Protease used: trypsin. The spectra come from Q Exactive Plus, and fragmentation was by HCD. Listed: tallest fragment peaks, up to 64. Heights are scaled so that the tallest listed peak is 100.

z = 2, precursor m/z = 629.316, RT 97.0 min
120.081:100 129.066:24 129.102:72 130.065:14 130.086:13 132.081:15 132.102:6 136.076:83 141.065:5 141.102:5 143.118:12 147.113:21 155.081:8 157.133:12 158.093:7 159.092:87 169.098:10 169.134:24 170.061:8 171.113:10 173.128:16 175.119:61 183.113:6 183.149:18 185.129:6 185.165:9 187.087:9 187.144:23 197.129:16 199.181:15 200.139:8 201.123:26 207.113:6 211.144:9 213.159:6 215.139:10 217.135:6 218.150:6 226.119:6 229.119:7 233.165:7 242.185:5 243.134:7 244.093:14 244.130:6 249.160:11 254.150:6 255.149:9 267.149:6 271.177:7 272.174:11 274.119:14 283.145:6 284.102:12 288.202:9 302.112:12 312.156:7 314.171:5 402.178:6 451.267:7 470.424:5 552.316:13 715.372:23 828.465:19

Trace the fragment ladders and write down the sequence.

The precursor sits at m/z 629.316 with charge 2+, so the neutral mass is 1256.617 Da.

The y series is read from the C-terminus and starts from water plus a proton (19.018):
y1 175.119: +156.101 = R
y2 288.202: +113.083 = L/I
y3 451.267: +163.065 = Y
y4 552.316: +101.049 = T
y5 715.372: +163.056 = Y
y6 828.465: +113.093 = L/I
Subtract the last y ion from the whole peptide (MH+): 429.16 = an unresolved gap

b ladder as read from the N-terminus, with a proton (1.007) as the base:
b? 129.066: +128.059 = maybe Q, or A + G; order not shown
b? 244.093: +115.027 = D

Between the cleavages of b 244.093 and y 828.465, by the precursor mass: 186.07 = W

What the steps support is [gap 128.059]DWLYTYLR; they leave the rest open. L stands for leucine or isoleucine, which have the same mass.

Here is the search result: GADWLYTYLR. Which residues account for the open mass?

128.059 Da is GA, whose residues add up to 128.059.
Total: 1256.619 Da calculated, 1256.617 Da from the precursor.

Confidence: 99%
Explained peaks:
| m/z | ion |
|---|---|
| 175.119 | y1 |
| 288.202 | y2 |
| 451.267 | y3 |
| 552.316 | y4 |
| 715.372 | y5 |
| 828.465 | y6 |
| 129.066 | b2 |
| 244.093 | b3 |
| 158.093 | y1-NH3 |
| 271.177 | y2-NH3 |
| 136.076 | immonium Y |
| 159.092 | immonium W |